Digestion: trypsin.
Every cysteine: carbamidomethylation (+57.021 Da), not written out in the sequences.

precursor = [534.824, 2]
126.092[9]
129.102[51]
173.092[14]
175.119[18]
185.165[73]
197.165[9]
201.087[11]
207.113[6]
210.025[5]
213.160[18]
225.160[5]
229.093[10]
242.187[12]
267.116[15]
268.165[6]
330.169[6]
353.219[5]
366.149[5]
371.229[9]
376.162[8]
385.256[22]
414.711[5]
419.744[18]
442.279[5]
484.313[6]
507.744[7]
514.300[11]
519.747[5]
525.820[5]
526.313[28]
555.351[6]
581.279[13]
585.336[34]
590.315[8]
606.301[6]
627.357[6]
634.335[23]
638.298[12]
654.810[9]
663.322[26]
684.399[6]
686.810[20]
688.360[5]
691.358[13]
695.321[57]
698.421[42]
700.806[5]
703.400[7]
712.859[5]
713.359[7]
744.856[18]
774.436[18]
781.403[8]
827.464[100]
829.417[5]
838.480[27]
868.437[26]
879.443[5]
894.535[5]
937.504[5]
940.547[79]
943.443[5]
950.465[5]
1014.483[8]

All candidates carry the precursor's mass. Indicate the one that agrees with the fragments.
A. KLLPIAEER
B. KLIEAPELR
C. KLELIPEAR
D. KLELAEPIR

KLELAEPIR (D). Matches (b and y ions) = 5 for A, 9 for B, 9 for C and 13 for D.

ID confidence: confident
Annotation:
175.119 → y1
225.160 → b2-17
242.187 → b2
353.219 → b3-18
371.229 → b3
385.256 → y3
484.313 → b4
514.300 → y4
525.820 → prec-18^2
526.313 → prec-17^2
555.351 → b5
585.336 → y5
684.399 → b6
698.421 → y6
827.464 → y7
894.535 → b8
940.547 → y8